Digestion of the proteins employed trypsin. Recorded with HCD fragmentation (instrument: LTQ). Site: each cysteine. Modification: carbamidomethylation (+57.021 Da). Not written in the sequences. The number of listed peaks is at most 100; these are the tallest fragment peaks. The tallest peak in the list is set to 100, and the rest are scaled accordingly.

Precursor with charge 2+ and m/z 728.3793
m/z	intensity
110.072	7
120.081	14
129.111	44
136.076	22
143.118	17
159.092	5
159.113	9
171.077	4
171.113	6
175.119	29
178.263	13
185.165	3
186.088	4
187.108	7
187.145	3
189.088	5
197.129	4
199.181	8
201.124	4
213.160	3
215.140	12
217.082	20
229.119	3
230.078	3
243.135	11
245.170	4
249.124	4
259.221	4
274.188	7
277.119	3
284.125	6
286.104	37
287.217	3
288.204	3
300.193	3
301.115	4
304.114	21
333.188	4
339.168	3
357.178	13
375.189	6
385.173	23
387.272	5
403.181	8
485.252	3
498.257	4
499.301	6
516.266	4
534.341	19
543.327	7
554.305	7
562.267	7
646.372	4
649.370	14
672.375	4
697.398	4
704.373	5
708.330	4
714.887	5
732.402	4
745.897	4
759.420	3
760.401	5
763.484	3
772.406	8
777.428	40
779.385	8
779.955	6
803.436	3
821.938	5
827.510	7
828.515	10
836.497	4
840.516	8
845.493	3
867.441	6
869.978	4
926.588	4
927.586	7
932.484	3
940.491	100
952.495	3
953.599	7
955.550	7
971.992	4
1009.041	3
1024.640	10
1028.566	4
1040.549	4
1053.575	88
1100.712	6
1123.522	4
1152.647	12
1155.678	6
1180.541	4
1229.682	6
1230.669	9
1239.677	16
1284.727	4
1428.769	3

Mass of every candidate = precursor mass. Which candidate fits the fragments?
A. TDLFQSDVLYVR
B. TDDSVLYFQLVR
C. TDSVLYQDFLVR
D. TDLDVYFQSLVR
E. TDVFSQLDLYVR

C.

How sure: secure
Matched peaks:
120.08	immonium F
136.08	immonium Y
159.11	int SV-CO
175.12	y1
185.17	int VL-CO
187.11	int SV
189.09	a2
213.16	int VL
217.08	b2
274.19	y2
286.10	b3-H2O
300.19	int SVL
304.11	b3
375.19	a4
385.17	b4-H2O
387.27	y3
403.18	b4
498.26	b5-H2O
516.27	b5
534.34	y4
649.37	y5
759.42	y6-H2O
760.40	y6-NH3
777.43	y6
940.49	y7
1053.58	y8
1152.65	y9
1239.68	y10